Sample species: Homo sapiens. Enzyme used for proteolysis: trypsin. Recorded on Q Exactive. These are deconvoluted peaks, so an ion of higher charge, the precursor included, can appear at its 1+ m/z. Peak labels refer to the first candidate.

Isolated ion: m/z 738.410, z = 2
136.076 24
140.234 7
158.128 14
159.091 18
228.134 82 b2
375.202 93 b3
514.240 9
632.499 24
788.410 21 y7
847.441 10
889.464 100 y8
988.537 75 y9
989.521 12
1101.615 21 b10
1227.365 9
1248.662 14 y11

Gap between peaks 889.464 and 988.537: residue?
Between the peaks lies a gap of 99.073, matching valine (V), for which the residue mass is 99.068.

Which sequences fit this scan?
LNFIVTGLQDIDK
Match confidence: confident, 99%

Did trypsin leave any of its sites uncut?
None.